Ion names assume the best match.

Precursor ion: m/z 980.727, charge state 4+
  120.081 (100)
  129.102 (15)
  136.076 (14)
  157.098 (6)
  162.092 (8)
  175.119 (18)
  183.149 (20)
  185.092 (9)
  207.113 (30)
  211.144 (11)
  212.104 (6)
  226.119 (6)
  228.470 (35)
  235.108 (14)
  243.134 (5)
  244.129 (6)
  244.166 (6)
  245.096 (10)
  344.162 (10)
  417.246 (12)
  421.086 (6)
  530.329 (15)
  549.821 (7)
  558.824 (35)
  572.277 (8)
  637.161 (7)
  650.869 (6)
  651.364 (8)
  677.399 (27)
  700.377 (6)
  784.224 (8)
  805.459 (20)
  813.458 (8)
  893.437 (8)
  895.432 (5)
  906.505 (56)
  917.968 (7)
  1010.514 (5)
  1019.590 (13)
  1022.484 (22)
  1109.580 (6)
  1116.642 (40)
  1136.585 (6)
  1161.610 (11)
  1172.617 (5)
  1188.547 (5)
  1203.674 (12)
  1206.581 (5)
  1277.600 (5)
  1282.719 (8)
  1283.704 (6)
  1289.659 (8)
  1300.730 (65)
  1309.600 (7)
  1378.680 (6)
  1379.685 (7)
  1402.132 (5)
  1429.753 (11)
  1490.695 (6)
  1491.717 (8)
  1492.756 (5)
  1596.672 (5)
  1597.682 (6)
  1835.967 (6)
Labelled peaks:
120.081 F immonium
136.076 Y immonium
157.098 PS-CO internal
175.119 y1
183.149 LP-CO internal
185.092 PS internal
207.113 a2
211.144 LP internal
235.108 b2
243.134 EL internal
244.129 DK internal
245.096 PM(ox) internal
344.162 PM(ox)V internal
417.246 y3
530.329 y4
549.821 y9-H2O²⁺
558.824 y9²⁺
572.277 PM(ox)VID internal
650.869 y11²⁺
677.399 y5
805.459 y6
906.505 y7
1019.590 y8
1116.642 y9
1161.610 y19²⁺
1203.674 y10
1282.719 y11-H2O
1283.704 y11-NH3
1300.730 y11
Matches:
  FSCTDCEPM(ox)VIDKLPFDKYELEPSPLTQFILER 90%
Molecular formula: C177H271N39O55S3; Calculated monoisotopic mass: 3918.8770 Da; Explained intensity: 68%; Bond coverage: 12 of 32; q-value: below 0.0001; Protein: Integrator complex subunit 6 (INTS6, Q9UL03); Protein positions: 309-341; Organism: Homo sapiens; Measured neutral mass: 3918.879 Da; Order not shown by the fragments: F1-S2, C3-L14, P15-E22, L31-E32

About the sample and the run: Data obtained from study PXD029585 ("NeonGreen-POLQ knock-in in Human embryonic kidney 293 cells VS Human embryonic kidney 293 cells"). The specimen is from Homo sapiens. For digestion, trypsin was used. Setup: Orbitrap Exploris 480, HCD.